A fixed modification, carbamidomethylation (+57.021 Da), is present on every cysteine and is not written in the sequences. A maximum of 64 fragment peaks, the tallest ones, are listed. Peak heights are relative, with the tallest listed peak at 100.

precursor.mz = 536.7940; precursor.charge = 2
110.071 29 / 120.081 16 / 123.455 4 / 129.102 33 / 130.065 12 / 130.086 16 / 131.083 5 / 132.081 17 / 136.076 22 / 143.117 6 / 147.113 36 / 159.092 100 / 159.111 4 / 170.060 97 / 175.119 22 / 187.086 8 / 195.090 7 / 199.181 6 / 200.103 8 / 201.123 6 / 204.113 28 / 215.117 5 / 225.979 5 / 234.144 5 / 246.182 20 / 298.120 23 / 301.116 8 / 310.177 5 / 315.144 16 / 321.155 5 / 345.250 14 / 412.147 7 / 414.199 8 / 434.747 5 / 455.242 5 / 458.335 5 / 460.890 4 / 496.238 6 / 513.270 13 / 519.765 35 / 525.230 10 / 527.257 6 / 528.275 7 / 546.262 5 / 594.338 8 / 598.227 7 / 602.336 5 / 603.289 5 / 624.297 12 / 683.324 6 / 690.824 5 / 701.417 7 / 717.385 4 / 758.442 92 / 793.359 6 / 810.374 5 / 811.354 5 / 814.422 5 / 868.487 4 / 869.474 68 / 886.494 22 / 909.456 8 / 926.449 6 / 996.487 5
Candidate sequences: {"WQGNEIVVK": "high"}
Modified residues: none; Formula: C49H77N13O14; Monoisotopic mass: 1071.5713 Da; Bonds covered: 7 of 8; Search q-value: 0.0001; Observed mass: 1071.573 Da
Explained peaks:
y1-H2O: 129.102
y1-NH3: 130.086
y1: 147.113
imm(W): 159.092
y2: 246.182
b2-NH3: 298.120
internal-GNE: 301.116
b2: 315.144
y3: 345.250
internal-GNEI: 414.199
y8-H2O++: 434.747
y4: 458.335
precursor-NH3++: 528.275
b5-NH3: 598.227
y6: 701.417
y7: 758.442
b7-NH3: 810.374
y8-H2O: 868.487
y8-NH3: 869.474
y8: 886.494
b8-NH3: 909.456

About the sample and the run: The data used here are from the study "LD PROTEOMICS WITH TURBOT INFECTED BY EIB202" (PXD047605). Taxon: Scophthalmus maximus. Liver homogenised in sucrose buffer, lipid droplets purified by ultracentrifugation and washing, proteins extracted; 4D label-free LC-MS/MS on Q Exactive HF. Sample details: material: liver lipid droplets; time: 48 hours post-injection; treatment: PBS injection (control). Digestion was done with trypsin. Recorded with HCD fragmentation (instrument: Q Exactive HF).